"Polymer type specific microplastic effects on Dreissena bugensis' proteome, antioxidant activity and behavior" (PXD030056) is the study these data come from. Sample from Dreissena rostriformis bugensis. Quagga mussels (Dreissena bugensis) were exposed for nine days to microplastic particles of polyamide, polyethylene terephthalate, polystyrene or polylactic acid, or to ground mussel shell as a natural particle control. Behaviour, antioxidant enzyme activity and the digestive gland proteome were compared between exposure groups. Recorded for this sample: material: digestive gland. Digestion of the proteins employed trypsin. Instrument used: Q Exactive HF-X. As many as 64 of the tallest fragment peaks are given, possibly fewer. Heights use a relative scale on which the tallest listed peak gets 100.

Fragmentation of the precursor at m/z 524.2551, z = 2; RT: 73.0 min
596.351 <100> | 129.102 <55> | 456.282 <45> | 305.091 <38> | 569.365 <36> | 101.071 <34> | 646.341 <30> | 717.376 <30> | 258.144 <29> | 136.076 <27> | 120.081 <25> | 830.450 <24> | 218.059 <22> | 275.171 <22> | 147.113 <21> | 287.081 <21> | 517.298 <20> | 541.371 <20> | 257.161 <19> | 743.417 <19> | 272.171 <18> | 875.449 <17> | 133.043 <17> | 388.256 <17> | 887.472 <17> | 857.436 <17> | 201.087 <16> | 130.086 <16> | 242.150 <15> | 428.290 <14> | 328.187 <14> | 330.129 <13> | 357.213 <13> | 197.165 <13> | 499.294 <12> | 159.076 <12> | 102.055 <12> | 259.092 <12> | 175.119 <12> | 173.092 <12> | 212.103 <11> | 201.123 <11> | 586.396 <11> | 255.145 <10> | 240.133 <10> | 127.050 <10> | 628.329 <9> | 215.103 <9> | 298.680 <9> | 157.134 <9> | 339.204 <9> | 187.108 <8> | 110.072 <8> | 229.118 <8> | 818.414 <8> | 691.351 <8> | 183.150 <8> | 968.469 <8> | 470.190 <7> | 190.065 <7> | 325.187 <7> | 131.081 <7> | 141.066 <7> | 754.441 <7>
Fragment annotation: y1 +R at 175.119, y2 +P at 272.171, y4 +NL at 499.294, y5 +P at 596.351, y5^2 at 298.680, y6 +F at 743.417, y7 +S at 830.450, y8 +G at 887.472, b2 +C(cam)G at 218.059, b3 +S at 305.091, y2-NH3 at 255.145, b3-H2O at 287.081, a1 at 133.043, a2 at 190.065, internal PNL at 325.187, immonium F at 120.081
Match: C(cam)GSFPNLPR 0.99
Theoretical neutral mass: 1046.4967 Da; Mass error: -1.1 ppm; Intensity explained: 32%; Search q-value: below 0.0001; Measured neutral mass: 1046.496 Da
Looks chimeric with: KLDVLQGTAEEIQK/3 at m/z 524.63, with y1 at 147.113, y2 at 275.171, b3 at 357.213, y3 at 388.256, b4 at 456.282, y4 at 517.298, b5 at 569.365, y5 at 646.341, y6 at 717.376, b7 at 754.441, y8 at 875.449